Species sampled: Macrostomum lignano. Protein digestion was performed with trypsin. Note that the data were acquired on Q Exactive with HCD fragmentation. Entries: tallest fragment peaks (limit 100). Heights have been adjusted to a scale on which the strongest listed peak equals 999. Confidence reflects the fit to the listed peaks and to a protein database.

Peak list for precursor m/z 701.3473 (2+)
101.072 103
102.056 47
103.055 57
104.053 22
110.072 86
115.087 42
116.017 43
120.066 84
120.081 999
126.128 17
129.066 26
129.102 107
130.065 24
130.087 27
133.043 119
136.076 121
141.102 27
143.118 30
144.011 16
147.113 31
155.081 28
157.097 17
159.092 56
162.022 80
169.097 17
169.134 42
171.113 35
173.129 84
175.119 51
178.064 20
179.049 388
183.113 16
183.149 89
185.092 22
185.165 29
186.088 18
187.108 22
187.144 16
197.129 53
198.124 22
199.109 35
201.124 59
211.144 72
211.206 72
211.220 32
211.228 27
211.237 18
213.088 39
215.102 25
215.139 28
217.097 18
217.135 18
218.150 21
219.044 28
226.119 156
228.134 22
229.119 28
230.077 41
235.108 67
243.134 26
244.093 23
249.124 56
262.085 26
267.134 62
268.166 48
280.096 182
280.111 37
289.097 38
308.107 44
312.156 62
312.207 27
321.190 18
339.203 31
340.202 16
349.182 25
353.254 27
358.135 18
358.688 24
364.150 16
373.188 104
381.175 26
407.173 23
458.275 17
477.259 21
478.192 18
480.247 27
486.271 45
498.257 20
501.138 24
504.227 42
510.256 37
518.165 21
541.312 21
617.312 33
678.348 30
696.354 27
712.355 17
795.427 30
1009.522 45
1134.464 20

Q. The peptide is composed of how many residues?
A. Number of residues: 13.

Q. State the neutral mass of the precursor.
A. The value is 1400.680 Da, the product of (m/z − 1.00728) and 2.

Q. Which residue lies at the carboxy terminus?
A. C, that is, cysteine.

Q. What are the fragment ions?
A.
y1	179.049
y2	280.096
immonium C(cam)	133.043
b2	197.129
b10	1009.522
a2	169.134
b5	510.256
b7-H2O	678.348
b8	795.427
b7	696.354
y2-H2O	262.085

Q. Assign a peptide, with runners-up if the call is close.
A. VPTPDVSVVDLTC(+57.02) (confidence 0.99)

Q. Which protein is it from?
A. glyceraldehyde-3-phosphate dehydrogenase (phosphorylating) (A0A1I8I4Y4), residues 462 to 474 (other genes whose proteins hold it: 3).